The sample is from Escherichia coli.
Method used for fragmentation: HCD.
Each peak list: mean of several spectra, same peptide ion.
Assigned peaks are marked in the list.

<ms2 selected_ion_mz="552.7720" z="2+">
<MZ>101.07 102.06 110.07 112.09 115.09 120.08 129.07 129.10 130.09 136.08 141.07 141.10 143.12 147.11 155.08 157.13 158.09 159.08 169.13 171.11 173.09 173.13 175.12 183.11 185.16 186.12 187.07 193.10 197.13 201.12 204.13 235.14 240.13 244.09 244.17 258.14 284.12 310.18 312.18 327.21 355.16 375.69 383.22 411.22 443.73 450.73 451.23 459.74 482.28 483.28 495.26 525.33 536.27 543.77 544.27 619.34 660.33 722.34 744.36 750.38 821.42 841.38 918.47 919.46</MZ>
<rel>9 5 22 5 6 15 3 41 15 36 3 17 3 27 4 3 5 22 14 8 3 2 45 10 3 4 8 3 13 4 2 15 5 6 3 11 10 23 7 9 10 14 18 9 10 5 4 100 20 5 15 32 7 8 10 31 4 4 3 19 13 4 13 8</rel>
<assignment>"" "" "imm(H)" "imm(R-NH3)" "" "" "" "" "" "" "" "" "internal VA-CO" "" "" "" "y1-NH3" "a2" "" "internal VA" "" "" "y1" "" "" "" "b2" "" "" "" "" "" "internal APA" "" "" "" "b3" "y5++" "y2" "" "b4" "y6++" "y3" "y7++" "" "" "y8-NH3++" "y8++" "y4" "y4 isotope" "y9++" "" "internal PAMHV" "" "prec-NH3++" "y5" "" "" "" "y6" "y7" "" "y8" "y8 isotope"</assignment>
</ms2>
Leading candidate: DAPAMHVAHR
Match confidence: very strong
Mods: none; Monoisotopic mass: 1103.5294 Da; Share of listed intensity explained: 56%; Cleavages seen: 9 of 9; Source protein: Formate-dependent phosphoribosylglycinamide formyltransferase (purT, P33221); Taxon: Escherichia coli